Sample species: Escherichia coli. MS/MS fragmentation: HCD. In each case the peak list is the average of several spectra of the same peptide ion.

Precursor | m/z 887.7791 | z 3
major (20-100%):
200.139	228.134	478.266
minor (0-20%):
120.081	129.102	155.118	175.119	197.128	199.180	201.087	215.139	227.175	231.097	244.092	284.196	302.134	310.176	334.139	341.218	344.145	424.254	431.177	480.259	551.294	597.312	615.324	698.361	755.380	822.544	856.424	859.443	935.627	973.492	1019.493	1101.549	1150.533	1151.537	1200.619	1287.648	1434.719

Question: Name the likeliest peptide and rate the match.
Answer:
  [+57.0215]-GLLTEAELDDIFSVQNLMHPAYK [99%]

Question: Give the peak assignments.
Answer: y2 +YK 310.176, y4 +PA 478.266, y5 +H 615.324, y7 +LM 859.443, y8 +N 973.492, y9 +Q 1101.549, y10 +V 1200.619, y11 +S 1287.648, y12 +F 1434.719, b2 +[+57.0215]-GL 228.134, b3 +L 341.218, y1-H2O 129.102, b4-H2O 424.254, a2 200.139, int(LT-H2O) 197.128, int(LL-CO) 199.180, int(EA) 201.087, int(LT) 215.139, int(LL) 227.175, int(TE) 231.097, int(TEA) 302.134, int(LDD) 344.145, int(TEAE) 431.177, imm. F 120.081

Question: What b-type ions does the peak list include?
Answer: b2 and b3.

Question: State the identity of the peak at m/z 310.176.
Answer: m/z 310.176 is assigned as y2, that is, the last 2 residues (YK), charge 1+.

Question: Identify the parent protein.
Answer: Aspartate ammonia-lyase (aspA, P0AC38), residues 446 to 468.

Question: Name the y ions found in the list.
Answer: y2, y4, y5, y7, y8, y9, y10, y11 and y12.